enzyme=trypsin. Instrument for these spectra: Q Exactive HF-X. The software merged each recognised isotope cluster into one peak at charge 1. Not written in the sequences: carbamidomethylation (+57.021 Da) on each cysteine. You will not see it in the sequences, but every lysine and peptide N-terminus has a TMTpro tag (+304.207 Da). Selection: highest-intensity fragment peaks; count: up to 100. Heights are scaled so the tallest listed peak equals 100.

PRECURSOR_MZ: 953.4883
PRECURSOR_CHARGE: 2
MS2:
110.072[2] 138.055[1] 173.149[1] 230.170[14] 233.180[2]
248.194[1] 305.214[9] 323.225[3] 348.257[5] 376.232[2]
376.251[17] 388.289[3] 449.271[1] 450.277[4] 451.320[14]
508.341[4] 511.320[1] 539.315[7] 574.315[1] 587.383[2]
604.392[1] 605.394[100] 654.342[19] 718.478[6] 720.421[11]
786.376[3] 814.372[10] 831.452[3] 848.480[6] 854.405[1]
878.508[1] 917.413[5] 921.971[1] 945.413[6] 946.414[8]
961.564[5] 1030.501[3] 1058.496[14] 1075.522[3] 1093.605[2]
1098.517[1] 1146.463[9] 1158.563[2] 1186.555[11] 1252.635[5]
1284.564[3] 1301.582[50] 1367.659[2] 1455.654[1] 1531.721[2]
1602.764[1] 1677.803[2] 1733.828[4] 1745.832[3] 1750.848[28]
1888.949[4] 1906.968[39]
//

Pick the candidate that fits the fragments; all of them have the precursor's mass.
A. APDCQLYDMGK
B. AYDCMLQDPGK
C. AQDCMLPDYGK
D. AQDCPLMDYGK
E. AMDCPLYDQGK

AYDCMLQDPGK, option B. b and y ions matched: 4 for A, 17 for B, 4 for C, 4 for D and 4 for E.

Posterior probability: 99%
Fragment assignments: 305.214 whole tag | 348.257 a1 | 376.251 b1 | 451.320 y1 | 508.341 y2 | 511.320 a2 | 539.315 b2 | 587.383 y3-H2O | 605.394 y3 | 654.342 b3 | 720.421 y4 | 786.376 a4 | 814.372 b4 | 831.452 y5-NH3 | 848.480 y5 | 917.413 a5 | 945.413 b5 | 961.564 y6 | 1030.501 a6 | 1058.496 b6 | 1158.563 a7 | 1186.555 b7 | 1252.635 y8 | 1284.564 b8-NH3 | 1301.582 b8 | 1367.659 y9 | 1455.654 b10